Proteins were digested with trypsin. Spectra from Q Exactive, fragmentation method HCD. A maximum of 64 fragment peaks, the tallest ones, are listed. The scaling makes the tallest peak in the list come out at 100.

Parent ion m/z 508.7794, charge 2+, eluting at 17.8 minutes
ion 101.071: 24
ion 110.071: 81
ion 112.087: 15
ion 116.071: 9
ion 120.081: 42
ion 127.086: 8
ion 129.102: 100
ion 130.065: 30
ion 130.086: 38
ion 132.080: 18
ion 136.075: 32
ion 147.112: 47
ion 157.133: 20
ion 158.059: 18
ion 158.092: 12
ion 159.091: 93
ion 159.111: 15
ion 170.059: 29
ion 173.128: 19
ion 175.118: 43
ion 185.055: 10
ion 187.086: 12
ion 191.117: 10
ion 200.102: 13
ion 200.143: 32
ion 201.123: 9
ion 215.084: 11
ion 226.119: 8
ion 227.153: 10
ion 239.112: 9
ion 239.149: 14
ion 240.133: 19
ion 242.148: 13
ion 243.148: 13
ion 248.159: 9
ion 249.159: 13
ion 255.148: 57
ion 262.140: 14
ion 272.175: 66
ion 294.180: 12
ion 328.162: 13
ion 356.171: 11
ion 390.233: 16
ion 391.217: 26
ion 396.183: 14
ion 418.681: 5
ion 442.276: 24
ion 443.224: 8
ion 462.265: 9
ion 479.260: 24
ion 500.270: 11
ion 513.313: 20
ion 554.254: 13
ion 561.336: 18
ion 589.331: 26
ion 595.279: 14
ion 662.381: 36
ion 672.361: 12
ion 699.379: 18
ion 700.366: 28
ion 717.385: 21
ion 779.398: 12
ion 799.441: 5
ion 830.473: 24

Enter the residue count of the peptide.
8 amino acid residues.

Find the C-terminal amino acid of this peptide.
K = lysine.

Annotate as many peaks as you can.
147.11 → y1 +K
262.14 → y2 +D
390.23 → y3 +K
589.33 → y5 +AQ
717.39 → y6 +Q
830.47 → y7 +L
129.10 → y1-H2O
130.09 → y1-NH3
699.38 → y6-H2O
700.37 → y6-NH3
272.18 → a2
500.27 → precursor-NH3(2+)
328.16 → int. QAQ
443.22 → int. AQKD
101.07 → Imm-Q
159.09 → Imm-W

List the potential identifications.
WLQAQKDK
Assignment confidence: almost certain, 99%
Next best: none found
Likely interfering peptide: FAHTVVTSR, charge 2, m/z 509.28; its peaks: y1 175.12, b3 356.17, y4 462.27, y5 561.34, y6 662.38, y7 799.44